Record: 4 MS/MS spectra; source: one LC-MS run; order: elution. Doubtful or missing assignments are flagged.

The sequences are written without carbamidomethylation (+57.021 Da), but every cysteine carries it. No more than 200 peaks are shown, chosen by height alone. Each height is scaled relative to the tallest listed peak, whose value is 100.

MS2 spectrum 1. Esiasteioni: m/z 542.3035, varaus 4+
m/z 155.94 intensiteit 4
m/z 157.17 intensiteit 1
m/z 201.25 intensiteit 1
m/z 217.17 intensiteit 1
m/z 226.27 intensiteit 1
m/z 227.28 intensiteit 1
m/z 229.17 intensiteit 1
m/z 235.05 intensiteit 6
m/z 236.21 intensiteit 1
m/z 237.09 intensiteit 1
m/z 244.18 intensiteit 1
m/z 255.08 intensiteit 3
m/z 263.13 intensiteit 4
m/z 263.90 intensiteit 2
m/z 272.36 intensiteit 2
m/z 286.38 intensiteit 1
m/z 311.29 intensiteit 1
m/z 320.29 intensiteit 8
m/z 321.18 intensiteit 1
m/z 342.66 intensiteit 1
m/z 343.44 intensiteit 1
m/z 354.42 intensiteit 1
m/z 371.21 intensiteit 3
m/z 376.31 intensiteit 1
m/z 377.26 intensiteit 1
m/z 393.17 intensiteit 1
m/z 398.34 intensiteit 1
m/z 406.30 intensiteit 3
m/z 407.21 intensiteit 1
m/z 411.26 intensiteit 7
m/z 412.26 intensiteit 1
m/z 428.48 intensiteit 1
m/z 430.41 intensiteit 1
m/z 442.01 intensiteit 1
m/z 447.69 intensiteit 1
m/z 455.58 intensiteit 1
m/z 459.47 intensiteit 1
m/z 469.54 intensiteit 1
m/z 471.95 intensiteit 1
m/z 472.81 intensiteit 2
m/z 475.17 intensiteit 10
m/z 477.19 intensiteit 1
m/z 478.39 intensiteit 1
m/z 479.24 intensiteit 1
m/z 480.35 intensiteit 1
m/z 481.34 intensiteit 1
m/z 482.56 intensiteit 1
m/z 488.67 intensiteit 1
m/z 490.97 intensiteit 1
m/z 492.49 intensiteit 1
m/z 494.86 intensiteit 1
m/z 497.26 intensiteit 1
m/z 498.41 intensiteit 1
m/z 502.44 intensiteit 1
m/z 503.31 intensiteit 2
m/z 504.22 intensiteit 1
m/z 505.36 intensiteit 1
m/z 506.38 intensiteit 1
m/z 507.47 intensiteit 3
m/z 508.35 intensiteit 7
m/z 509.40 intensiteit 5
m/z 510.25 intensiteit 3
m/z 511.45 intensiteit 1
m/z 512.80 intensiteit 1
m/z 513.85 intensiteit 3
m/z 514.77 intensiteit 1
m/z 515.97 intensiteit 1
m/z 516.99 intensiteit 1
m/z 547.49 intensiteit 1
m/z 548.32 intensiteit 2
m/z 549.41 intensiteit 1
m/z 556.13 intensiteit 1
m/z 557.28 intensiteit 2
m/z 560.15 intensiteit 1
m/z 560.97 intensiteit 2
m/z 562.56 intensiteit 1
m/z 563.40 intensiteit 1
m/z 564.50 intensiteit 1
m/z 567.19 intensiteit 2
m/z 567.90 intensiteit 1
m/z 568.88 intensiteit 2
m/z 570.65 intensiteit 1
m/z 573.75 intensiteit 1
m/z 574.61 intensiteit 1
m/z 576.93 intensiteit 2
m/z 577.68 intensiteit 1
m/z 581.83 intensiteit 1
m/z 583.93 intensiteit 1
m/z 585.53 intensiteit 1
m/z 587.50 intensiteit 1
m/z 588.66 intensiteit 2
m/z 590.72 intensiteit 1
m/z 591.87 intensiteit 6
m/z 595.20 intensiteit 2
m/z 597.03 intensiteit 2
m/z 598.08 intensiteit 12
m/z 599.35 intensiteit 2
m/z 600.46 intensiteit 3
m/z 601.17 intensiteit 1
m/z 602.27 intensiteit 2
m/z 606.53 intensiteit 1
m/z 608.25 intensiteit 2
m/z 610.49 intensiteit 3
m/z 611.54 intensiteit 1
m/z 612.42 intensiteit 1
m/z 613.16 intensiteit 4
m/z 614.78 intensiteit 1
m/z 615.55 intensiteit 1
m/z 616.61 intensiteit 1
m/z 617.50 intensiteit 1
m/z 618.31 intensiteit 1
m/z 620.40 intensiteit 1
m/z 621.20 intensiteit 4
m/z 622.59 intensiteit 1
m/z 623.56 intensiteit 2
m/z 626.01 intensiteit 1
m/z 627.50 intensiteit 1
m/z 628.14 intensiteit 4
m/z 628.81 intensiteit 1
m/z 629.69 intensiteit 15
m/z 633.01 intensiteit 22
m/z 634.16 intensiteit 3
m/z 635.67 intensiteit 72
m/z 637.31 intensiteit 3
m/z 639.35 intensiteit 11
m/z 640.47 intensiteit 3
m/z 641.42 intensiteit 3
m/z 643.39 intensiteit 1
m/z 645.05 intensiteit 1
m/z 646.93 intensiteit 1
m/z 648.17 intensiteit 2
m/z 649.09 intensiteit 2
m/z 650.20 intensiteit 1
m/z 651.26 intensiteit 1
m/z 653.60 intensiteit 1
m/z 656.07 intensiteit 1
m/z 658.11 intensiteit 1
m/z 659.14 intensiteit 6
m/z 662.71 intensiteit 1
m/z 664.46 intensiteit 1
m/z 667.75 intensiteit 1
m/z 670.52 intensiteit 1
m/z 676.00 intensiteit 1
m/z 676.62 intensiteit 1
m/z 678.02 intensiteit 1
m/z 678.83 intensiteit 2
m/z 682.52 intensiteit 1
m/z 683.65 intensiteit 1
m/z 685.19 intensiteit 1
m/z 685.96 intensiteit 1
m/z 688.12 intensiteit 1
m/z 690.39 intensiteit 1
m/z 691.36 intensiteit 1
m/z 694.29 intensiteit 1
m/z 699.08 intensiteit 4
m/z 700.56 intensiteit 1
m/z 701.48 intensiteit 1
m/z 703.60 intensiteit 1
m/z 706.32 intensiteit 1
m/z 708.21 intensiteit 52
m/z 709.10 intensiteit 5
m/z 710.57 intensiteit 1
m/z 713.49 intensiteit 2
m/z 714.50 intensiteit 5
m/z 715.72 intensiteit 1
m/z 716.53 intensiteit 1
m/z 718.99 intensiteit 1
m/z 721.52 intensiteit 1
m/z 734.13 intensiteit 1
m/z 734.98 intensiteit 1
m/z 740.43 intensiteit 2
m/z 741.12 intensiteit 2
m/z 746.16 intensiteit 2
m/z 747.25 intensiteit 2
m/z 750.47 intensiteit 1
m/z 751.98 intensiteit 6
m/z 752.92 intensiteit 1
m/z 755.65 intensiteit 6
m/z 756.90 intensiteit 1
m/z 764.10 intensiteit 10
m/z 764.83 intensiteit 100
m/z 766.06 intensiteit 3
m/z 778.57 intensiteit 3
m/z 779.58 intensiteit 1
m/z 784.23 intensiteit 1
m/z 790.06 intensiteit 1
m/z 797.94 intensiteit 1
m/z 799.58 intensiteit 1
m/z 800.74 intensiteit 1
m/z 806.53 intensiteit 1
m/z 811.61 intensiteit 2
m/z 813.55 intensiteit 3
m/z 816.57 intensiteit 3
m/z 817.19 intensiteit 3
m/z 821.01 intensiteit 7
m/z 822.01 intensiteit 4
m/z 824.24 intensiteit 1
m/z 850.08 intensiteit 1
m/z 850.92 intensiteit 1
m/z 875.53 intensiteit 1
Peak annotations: 155.94 y1, 235.05 a2, 255.08 y2, 263.13 b2, 411.26 y4, 412.26 y4 M+1, 475.17 b8++, 598.08 y16+++, 629.69 y17-H2O+++ or y17-NH3+++, 633.01 b5, 634.16 b5 M+1, 635.67 y17+++, 639.35 y6, 640.47 y6 M+1, 708.21 b12++, 764.83 b13++
Shortlist: {"DFLEQSKTRPLVLIN[Deamidated]GVVH": "probable, 95%"}
Cleavages seen: 9 of 18

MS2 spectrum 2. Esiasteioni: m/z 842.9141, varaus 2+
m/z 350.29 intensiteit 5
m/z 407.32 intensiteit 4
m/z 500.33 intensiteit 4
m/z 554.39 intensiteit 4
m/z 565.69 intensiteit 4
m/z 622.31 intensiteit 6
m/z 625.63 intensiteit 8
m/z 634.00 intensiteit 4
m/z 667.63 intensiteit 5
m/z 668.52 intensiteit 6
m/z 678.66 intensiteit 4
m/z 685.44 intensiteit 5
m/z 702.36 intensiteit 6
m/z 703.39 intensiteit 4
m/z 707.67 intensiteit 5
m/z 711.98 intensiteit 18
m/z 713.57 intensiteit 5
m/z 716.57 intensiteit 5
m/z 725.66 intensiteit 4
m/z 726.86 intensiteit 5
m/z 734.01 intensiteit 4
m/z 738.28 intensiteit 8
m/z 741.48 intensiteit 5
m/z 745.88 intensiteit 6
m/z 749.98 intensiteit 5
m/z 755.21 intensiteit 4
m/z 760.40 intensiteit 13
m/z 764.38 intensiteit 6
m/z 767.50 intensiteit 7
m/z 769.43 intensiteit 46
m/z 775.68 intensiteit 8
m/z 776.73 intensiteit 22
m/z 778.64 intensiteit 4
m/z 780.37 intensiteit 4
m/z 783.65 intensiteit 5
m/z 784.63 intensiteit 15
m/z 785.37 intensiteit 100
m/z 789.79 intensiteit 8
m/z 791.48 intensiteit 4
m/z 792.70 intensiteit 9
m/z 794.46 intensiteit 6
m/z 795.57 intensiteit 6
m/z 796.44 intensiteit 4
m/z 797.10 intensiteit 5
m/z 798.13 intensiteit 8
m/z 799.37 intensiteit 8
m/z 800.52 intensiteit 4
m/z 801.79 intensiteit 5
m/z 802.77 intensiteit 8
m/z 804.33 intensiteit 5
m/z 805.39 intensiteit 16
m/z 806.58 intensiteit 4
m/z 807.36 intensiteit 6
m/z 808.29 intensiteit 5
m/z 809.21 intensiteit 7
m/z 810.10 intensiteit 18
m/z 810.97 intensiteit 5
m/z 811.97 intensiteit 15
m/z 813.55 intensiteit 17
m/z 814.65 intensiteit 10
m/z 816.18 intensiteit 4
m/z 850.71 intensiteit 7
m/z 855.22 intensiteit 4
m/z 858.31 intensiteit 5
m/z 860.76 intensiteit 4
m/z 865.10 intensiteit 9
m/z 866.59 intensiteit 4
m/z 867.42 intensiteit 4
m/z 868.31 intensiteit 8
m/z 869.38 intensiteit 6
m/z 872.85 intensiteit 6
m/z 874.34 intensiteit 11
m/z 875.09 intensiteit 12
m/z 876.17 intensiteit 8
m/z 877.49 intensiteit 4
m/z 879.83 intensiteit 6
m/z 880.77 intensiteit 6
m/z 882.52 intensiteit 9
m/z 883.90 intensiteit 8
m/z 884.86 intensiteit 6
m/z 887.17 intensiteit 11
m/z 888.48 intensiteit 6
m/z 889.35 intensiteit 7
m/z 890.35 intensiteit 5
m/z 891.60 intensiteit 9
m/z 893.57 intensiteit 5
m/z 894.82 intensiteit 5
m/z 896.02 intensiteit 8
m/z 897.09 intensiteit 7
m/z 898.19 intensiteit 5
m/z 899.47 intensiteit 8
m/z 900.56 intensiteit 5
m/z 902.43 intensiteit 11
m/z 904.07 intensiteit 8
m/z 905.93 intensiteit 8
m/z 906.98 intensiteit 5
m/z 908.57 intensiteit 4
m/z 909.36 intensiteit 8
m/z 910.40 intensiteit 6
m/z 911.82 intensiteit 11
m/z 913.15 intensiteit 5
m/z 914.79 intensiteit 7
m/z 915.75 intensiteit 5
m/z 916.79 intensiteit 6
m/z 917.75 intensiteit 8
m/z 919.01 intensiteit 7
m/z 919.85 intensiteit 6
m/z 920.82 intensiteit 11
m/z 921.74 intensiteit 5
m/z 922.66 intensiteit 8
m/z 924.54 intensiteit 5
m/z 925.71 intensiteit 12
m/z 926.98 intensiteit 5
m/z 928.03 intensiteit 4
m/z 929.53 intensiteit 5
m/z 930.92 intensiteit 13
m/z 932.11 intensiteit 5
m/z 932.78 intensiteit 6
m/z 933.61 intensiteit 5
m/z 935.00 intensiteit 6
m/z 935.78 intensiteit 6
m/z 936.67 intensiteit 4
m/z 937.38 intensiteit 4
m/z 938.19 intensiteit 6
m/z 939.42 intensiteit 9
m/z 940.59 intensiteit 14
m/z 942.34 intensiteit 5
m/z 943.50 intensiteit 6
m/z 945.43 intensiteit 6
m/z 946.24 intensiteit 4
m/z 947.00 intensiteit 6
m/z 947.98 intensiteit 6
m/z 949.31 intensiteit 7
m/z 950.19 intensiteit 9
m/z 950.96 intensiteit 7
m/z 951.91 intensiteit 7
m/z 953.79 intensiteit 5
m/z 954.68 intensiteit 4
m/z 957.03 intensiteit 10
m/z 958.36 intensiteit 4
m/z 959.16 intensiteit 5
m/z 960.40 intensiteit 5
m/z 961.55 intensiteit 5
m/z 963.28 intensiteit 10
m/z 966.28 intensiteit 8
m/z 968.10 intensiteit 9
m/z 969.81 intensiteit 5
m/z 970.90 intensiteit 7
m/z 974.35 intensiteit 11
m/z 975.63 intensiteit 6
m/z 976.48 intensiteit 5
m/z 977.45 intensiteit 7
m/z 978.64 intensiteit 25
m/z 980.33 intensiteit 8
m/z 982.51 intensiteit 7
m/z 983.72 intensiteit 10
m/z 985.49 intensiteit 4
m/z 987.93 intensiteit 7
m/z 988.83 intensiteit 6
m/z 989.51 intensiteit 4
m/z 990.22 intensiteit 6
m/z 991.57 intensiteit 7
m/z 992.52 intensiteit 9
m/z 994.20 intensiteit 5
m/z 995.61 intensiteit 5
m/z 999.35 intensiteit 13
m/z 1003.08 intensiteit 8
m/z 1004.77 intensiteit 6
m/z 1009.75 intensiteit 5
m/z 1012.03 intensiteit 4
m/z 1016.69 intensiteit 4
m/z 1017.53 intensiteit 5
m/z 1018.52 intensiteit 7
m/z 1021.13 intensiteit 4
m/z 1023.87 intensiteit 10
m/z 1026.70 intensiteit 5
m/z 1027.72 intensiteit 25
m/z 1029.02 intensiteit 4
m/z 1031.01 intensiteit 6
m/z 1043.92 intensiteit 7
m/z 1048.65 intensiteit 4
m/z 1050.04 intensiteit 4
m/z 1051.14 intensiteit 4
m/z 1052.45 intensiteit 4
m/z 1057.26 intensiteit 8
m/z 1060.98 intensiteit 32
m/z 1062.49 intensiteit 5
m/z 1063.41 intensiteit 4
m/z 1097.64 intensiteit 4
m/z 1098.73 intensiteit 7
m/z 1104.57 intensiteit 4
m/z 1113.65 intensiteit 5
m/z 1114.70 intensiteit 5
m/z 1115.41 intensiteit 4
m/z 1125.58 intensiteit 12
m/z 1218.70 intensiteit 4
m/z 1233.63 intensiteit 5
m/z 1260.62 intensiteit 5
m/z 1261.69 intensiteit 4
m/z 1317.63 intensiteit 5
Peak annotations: none
Shortlist: no peptide assigned

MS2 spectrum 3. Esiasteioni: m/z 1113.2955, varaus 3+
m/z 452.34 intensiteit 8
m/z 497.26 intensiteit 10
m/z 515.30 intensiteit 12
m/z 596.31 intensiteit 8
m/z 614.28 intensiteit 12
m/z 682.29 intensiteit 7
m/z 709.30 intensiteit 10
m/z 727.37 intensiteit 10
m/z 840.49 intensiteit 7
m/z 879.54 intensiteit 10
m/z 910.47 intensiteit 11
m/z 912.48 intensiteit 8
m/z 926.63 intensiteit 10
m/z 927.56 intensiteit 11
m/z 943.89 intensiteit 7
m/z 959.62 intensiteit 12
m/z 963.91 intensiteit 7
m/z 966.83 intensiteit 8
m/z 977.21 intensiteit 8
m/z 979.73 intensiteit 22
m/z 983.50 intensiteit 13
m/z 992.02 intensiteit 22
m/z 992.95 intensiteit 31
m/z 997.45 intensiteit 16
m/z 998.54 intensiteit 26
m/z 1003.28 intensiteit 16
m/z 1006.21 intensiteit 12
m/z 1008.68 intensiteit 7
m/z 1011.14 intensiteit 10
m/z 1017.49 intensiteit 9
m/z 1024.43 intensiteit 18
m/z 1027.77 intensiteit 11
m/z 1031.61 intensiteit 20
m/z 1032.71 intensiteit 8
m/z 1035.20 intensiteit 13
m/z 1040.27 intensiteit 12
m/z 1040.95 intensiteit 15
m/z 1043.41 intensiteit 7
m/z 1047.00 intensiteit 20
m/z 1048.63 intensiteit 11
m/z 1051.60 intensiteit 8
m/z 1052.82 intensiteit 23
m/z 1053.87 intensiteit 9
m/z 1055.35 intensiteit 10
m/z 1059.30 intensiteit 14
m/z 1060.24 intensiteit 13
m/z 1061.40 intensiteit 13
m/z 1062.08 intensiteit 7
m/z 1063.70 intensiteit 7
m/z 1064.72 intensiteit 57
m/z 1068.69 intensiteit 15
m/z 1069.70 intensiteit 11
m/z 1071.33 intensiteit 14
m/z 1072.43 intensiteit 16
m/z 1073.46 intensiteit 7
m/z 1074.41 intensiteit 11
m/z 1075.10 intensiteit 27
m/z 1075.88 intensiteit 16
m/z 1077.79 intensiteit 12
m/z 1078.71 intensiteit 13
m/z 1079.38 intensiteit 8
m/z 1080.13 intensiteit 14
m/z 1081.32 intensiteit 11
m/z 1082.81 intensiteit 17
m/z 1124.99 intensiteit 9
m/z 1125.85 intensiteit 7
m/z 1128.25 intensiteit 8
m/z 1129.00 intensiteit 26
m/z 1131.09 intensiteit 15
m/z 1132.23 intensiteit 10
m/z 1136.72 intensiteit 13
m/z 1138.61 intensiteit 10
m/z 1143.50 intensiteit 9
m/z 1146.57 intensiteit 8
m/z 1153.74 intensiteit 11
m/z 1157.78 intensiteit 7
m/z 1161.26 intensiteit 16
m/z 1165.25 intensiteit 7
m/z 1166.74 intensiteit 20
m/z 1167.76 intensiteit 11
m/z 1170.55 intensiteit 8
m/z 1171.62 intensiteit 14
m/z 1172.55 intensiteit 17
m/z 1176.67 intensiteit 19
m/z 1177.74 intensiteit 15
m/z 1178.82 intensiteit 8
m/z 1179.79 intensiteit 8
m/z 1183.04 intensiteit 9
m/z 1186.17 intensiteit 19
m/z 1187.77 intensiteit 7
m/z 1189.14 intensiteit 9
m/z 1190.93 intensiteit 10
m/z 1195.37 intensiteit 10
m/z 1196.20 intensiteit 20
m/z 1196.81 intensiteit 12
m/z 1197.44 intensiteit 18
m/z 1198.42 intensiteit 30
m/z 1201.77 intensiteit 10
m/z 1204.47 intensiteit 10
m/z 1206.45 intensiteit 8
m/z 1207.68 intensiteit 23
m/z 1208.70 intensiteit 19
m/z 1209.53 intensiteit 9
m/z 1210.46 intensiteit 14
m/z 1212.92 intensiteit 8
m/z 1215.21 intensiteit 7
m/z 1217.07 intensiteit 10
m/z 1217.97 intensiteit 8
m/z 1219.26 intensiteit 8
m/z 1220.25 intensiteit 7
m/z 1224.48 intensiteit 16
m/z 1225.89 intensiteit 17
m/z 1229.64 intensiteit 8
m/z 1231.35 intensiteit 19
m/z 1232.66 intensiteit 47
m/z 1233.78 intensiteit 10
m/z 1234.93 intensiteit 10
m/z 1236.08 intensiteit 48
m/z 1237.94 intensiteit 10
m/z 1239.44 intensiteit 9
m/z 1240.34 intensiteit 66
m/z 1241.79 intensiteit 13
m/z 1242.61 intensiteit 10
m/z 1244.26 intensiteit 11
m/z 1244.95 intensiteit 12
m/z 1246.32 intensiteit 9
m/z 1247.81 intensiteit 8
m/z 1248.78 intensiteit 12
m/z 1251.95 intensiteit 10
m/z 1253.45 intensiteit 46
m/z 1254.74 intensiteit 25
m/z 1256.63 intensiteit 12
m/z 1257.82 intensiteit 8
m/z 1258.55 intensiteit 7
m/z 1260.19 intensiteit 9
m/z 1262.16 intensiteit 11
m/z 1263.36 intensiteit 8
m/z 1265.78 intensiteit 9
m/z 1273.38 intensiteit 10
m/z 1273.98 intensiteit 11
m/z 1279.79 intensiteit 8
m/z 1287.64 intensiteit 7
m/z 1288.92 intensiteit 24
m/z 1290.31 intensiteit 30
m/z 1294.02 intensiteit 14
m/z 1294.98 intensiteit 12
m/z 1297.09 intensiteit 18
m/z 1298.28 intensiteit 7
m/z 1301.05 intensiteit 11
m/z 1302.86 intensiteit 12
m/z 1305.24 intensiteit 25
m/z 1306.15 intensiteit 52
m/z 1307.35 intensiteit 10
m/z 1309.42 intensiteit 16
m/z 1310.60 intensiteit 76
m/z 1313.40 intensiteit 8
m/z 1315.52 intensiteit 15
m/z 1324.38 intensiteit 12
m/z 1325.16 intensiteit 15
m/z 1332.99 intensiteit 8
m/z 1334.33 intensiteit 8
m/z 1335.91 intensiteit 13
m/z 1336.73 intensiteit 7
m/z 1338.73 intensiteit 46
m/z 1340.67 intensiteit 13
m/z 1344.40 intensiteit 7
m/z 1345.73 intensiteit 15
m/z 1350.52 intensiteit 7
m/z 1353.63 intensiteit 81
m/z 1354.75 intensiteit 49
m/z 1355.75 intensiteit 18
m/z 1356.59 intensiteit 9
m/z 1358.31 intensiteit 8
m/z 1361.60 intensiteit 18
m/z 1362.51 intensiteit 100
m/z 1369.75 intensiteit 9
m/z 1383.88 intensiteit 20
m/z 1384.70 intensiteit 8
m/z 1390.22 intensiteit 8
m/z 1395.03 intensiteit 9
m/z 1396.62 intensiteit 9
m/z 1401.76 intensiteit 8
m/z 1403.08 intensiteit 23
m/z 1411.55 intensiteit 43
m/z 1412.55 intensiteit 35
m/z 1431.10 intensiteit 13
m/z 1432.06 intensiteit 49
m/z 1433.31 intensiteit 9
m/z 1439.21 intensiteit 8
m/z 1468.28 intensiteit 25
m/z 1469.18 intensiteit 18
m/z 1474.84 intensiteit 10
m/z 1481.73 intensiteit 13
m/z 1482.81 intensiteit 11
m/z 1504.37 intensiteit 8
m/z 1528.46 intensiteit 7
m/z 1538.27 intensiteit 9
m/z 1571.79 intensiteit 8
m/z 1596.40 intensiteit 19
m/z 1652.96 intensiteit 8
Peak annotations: 515.30 b6, 614.28 b7, 727.37 b8, 840.49 b9-H2O, 992.02 b20++, 1061.40 y20++, 1072.43 y10, 1073.46 y10 M+1, 1143.50 y11, 1196.20 y23++, 1253.45 b25++, 1256.63 y12, 1257.82 y12 M+1, 1305.24 y25++, 1338.73 b27++, 1353.63 y13, 1354.75 y13 M+1, 1411.55 y27++, 1481.73 y14, 1482.81 y14 M+1, 1571.79 b16
Shortlist: {"DGASALVLMSAAKVKELGLKPLAKIIGWGEAAQ via the M+2 peak": "likely, 65%", "DGASALVLMSAAKVKELGLKPLAKIIGWGEAAQ[Deamidated] via the M+1 peak": "unlikely, 20%"}
Either deamidation, or the instrument picked a heavier isotope.

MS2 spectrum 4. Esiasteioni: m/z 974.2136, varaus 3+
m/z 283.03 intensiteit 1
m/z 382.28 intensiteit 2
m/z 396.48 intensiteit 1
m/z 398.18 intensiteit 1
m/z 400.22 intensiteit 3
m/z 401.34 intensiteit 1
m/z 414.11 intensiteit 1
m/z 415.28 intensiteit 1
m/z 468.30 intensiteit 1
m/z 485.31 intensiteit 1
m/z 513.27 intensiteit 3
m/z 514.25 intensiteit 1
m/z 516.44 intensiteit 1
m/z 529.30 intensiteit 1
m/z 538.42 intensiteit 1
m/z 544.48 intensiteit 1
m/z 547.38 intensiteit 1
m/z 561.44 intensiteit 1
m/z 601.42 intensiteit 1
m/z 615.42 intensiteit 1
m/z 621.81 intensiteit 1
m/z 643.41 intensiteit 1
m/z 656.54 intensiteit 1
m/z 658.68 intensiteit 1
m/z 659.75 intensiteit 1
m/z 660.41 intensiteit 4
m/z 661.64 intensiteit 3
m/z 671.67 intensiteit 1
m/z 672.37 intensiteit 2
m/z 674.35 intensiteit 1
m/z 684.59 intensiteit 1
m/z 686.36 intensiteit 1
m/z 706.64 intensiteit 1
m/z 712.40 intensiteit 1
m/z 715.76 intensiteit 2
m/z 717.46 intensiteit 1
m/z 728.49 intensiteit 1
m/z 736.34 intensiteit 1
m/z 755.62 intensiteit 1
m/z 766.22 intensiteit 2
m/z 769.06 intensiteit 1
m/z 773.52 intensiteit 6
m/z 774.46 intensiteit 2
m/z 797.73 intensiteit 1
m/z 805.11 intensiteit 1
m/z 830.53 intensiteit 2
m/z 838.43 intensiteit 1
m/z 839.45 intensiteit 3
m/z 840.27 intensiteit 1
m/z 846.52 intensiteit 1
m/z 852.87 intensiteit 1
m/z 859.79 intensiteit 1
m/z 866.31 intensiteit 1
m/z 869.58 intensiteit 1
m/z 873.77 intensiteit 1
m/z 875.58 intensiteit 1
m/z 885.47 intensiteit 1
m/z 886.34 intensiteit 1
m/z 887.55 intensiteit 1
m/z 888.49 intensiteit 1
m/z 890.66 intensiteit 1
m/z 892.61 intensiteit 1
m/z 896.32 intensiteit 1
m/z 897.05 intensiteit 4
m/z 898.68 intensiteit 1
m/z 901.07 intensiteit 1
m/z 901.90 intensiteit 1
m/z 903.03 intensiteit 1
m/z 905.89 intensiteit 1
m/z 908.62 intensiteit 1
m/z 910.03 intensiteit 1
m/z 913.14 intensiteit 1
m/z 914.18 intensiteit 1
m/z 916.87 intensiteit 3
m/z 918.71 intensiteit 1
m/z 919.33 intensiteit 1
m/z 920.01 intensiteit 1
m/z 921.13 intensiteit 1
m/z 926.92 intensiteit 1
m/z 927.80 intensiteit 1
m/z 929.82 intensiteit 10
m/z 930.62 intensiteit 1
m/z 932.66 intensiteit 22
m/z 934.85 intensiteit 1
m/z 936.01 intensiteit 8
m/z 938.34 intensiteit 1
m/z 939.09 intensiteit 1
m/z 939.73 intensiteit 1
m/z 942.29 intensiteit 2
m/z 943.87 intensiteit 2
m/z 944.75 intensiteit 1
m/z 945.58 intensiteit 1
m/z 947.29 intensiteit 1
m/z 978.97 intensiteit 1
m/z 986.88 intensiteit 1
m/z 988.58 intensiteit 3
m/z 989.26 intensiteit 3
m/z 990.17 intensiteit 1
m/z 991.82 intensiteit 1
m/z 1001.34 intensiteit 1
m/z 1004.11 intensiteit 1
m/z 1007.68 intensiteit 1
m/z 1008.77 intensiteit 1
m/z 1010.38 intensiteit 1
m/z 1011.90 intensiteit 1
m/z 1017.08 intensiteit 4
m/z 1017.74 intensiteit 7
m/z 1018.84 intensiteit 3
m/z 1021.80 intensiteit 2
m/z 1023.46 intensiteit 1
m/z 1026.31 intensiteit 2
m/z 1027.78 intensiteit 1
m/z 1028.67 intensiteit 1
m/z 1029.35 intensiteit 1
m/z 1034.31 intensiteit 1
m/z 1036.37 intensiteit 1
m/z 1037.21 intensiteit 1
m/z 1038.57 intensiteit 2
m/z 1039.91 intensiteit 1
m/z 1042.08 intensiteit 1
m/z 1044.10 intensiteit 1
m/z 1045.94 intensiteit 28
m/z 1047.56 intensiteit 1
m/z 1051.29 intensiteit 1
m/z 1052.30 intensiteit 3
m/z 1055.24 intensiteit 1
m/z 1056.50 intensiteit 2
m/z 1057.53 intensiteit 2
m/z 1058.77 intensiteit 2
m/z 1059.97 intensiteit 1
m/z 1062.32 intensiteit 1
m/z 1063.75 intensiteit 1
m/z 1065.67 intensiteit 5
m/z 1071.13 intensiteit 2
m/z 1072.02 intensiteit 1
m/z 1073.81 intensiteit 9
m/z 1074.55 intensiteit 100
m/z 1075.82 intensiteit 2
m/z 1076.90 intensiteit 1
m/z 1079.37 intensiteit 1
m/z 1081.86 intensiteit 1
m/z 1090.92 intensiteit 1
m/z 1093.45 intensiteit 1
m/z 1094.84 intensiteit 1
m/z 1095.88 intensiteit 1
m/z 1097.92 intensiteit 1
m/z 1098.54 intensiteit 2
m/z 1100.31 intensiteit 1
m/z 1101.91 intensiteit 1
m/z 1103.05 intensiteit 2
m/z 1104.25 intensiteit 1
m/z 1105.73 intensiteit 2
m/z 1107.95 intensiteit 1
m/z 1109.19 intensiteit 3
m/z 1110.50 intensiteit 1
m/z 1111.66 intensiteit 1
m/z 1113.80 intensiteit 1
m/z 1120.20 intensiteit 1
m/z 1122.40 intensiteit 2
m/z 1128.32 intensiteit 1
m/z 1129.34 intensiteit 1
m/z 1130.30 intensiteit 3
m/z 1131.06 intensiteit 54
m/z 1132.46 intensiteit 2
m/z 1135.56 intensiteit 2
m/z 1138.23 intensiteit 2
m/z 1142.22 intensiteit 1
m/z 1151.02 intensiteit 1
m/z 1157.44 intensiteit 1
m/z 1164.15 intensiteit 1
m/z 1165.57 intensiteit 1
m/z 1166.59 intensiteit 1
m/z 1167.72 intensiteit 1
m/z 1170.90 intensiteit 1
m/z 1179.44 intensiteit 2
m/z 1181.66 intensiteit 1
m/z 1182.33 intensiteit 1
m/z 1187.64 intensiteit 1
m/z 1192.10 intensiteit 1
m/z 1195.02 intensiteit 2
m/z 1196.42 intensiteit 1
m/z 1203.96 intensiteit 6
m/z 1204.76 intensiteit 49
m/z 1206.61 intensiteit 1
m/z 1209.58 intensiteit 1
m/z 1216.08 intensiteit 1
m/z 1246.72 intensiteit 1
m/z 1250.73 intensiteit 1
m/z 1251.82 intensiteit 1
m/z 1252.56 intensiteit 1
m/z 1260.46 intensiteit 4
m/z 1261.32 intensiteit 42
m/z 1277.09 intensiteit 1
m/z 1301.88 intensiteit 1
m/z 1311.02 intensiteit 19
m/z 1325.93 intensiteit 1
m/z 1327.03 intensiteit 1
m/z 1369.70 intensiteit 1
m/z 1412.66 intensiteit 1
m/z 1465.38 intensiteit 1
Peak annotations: 400.22 b4, 401.34 b4 M+1, 513.27 b5, 514.25 b5 M+1, 660.41 b6, 773.52 b7, 774.46 b7 M+1, 839.45 y16++, 897.05 y17++, 932.66 y18++, 936.01 y28+++, 989.26 y19++, 1017.74 y20++, 1045.94 y21++, 1057.53 b11, 1058.77 y10-NH3, 1059.97 y10-NH3 M+1, 1065.67 y22-H2O++, 1074.55 y22++, 1075.82 y10, 1076.90 y10 M+1, 1131.06 y23++, 1204.76 y24++, 1261.32 y25++, 1311.02 y26++
Shortlist: {"DGKVLFIGGGIAN[Deamidated]FTSPAVTFRAIARALG": "probable, 90%"}
Cleavages seen: 13 of 28

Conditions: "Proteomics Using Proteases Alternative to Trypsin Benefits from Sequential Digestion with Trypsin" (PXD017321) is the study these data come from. Organism of origin: Schizosaccharomyces pombe OY26. Experimental condition: strain: oy26; material: whole cell lysate; extract: in-gel digest with AspN. Protein cleavage by Asp-N. MS2 spectra: CID, acquired on LTQ Orbitrap Elite. MS2 resolution: low (0.5 m/z tolerance).